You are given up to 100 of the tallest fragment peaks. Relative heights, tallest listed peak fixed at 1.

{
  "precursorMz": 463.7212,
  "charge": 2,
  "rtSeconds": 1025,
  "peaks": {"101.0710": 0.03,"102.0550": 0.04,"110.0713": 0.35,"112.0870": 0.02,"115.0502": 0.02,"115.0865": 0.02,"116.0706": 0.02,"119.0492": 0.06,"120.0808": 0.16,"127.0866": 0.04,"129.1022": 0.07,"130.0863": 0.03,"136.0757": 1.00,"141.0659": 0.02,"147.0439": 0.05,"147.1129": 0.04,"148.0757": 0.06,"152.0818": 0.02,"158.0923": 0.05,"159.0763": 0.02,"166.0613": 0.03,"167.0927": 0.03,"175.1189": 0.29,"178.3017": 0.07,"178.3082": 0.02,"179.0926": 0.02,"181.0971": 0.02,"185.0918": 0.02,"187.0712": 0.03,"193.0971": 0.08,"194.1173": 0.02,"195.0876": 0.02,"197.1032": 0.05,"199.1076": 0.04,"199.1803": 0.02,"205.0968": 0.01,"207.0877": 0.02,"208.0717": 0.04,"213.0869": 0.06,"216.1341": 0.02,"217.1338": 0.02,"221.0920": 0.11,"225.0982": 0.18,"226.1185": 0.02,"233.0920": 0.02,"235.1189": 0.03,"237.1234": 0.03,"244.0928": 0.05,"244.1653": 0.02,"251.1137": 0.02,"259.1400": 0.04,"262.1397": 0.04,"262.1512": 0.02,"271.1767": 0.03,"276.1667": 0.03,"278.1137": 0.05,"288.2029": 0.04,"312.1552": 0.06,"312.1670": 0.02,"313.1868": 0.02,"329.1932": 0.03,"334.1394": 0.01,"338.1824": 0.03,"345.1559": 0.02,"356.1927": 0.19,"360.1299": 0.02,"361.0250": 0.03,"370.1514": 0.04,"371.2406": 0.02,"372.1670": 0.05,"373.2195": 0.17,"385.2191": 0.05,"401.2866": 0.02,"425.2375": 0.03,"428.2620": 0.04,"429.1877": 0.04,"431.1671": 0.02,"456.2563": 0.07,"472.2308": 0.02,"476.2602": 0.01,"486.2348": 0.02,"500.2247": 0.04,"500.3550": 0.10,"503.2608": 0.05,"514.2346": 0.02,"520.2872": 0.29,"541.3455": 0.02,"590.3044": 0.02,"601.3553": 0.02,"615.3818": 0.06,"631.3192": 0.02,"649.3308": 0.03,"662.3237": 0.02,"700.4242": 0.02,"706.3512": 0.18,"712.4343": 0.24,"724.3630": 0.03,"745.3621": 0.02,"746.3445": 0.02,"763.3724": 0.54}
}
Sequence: YGGEFPTR (0.99)
Modifications: none | Elemental formula: C42H59N11O13 | Calculated monoisotopic mass: 925.4294 Da | Matched intensity: 55% | Cleavages seen: 7 of 7
Ions assigned:
175.1189: y1
276.1667: y2
373.2195: y3
520.2872: y4
649.3308: y5
706.3512: y6
763.3724: y7
221.0920: b2
278.1137: b3
158.0923: y1-NH3
259.1400: y2-NH3
356.1927: y3-NH3
503.2608: y4-NH3
631.3192: y5-H2O
745.3621: y7-H2O
746.3445: y7-NH3
193.0971: a2
115.0502: internal-GG
159.0763: internal-GE-CO
181.0971: internal-PT-H2O
187.0712: internal-GE
199.1076: internal-PT
244.0928: internal-GGE
334.1394: internal-GEF
102.0550: imm. E
112.0870: imm. R-NH3
120.0808: imm. F
136.0757: imm. Y

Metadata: The sample derives from Scylla paramamosain. The sample was digested using trypsin. The fragmentation method was HCD, and the measurements were made on Orbitrap Fusion Lumos.